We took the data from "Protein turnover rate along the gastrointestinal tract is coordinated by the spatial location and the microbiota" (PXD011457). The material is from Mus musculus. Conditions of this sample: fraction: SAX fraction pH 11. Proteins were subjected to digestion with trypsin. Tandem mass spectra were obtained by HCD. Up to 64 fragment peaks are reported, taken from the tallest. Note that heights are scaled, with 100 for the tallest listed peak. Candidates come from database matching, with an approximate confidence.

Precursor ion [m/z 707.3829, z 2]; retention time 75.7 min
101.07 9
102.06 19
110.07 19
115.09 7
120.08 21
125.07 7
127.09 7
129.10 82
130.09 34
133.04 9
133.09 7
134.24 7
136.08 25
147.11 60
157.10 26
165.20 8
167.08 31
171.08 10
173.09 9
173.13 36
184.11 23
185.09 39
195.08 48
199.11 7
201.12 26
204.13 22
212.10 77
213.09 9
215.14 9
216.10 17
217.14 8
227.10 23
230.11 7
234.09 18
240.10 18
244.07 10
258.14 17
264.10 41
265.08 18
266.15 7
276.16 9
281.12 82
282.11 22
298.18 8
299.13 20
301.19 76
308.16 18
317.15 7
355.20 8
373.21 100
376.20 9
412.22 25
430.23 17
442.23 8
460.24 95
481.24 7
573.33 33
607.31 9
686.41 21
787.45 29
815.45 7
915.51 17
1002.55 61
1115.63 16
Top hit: NPSISQTLLSPEK
Chance of being right: 0.99
Modifications: none
Theoretical neutral mass: 1412.7511 Da
Explained intensity: 74%
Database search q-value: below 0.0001
Protein match: Proteasome activator complex subunit 4 (Psme4, Q5SSW2)
Protein positions: 1112-1124
Species: Mus musculus
Assignments:
- 147.11: y1
- 276.16: y2
- 373.21: y3
- 460.24: y4
- 573.33: y5
- 686.41: y6
- 787.45: y7
- 915.51: y8
- 1002.55: y9
- 1115.63: y10
- 212.10: b2
- 299.13: b3
- 412.22: b4
- 129.10: y1-H2O
- 130.09: y1-NH3
- 258.14: y2-H2O
- 355.20: y3-H2O
- 442.23: y4-H2O
- 195.08: b2-NH3
- 281.12: b3-H2O
- 282.11: b3-NH3
- 481.24: b5-H2O
- 184.11: a2
- 157.10: internal PS-CO
- 167.08: internal PS-H2O
- 173.13: internal SI-CO
- 185.09: internal PS
- 199.11: internal PE-CO
- 201.12: internal SI
- 215.14: internal TL
- 216.10: internal SQ
- 227.10: internal PE
- 230.11: internal QT
- 298.18: internal PSI
- 317.15: internal SQT
- 430.23: internal ISQT
- 101.07: immonium Q
- 102.06: immonium E